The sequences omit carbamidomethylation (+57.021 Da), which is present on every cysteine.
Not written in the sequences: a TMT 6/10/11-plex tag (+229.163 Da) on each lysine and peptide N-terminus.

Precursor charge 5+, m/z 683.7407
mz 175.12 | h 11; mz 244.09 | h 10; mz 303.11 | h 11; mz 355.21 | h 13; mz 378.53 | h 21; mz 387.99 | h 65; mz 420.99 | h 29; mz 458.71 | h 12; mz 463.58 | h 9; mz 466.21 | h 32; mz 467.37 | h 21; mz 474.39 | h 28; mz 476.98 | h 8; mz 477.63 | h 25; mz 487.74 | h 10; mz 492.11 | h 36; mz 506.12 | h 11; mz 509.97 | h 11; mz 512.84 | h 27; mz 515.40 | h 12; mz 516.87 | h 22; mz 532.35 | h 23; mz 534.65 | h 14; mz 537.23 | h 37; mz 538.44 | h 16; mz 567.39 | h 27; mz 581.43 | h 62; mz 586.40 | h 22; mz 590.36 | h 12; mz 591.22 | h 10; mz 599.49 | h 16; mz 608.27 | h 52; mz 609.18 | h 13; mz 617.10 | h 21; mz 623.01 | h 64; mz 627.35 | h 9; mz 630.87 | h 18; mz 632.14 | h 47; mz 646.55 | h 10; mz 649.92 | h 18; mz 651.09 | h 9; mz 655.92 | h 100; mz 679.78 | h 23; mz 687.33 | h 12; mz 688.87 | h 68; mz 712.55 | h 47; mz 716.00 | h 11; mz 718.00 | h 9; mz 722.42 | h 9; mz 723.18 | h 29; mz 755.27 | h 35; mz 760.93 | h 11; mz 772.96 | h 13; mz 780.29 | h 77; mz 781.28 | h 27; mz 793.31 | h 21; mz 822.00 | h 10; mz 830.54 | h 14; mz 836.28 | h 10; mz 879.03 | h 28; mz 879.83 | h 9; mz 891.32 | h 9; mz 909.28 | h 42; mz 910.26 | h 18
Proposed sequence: RLSGT[Phospho]EAHVLGLVNHAVAQNEEGDAAYQR
Match confidence: favoured, 70%
Close rivals: RLS[Phospho]GTEAHVLGLVNHAVAQNEEGDAAYQR (outside chance, 30%)
The peaks do not settle the modification site.
Protein: Enoyl-CoA hydratase domain-containing protein 2, mitochondrial (ECHDC2, Q86YB7)
Species: Homo sapiens
Ions assigned for the first candidate:
y1 +R: 175.12
y2 +Q: 303.11
y3 +Y: 466.21
y4 +A: 537.23
y5 +A: 608.27
y7 +GD: 780.29
y8 +E: 909.28
b7++: 512.84
b8++ +H: 581.43
b9++ +V: 630.87
b10++ +L: 687.33
b11++ +G: 716.00
b14++ +LVN: 879.03
b15+++ +H: 632.14
b17+++ +AV: 688.87
b18+++ +A: 712.55
b19+++ +Q: 755.27
y8-H2O: 891.32
b8-H3PO4++: 532.35
y6 or b12-H3PO4++: 723.18
y5 iso1: 609.18
y7 iso1: 781.28
y8 iso1: 910.26

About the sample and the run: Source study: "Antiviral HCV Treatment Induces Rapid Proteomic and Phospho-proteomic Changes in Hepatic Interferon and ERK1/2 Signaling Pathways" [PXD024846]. The biological material was derived from Homo sapiens. The sample: material: liver biopsy; clinical group: chronic hepatitis C virus infection; treatment: before and after direct-acting antiviral therapy mixed in TMT plex. The mass spectrometer was Orbitrap Fusion. The fragment scans are low resolution (about ±0.5 m/z).